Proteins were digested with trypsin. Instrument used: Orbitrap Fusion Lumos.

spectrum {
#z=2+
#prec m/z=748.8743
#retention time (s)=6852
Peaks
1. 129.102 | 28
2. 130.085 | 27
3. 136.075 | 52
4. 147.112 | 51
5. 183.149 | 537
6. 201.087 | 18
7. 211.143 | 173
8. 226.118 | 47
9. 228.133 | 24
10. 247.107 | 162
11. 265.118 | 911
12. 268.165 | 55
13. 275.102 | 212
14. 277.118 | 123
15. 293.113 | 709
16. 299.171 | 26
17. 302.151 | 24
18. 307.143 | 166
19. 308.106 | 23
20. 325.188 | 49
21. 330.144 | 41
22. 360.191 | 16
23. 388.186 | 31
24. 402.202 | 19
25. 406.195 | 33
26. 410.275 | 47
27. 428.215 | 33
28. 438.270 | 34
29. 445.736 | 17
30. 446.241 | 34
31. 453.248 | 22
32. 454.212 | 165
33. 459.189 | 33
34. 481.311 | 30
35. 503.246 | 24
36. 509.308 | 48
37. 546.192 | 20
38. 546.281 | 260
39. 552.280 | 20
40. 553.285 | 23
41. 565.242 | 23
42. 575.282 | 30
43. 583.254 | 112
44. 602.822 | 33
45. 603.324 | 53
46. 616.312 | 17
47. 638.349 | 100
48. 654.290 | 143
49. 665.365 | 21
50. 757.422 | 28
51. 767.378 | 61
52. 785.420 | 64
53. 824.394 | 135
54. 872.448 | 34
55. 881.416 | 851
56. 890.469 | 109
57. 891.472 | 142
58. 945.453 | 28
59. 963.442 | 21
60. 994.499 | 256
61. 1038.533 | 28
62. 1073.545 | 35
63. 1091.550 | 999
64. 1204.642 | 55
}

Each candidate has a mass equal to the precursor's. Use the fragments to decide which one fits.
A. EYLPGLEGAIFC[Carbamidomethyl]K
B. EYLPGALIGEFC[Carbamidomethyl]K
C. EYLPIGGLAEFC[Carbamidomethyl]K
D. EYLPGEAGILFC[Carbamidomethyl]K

C, EYLPIGGLAEFC[Carbamidomethyl]K. b and y ions that find a matching peak: 12 for A, 12 for B, 16 for C and 11 for D.

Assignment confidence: confident
Fragment assignments:
147.112: y1
307.143: y2
454.212: y3
583.254: y4
654.290: y5
767.378: y6
824.394: y7
881.416: y8
994.499: y9
1091.550: y10
546.281: y10^2
1204.642: y11
602.822: y11^2
293.113: b2
406.195: b3
503.246: b4
129.102: y1-H2O
130.085: y1-NH3
565.242: y4-H2O
1073.545: y10-H2O
275.102: b2-H2O
388.186: b3-H2O
265.118: a2
183.149: int LP-CO
201.087: int AE
211.143: int LP
228.133: int IGG
268.165: int PIG
277.118: int EF
299.171: int GGLA
308.106: int FC[Carbamidomethyl]
325.188: int PIGG
438.270: int PIGGL
509.308: int PIGGLA
136.075: imm(Y)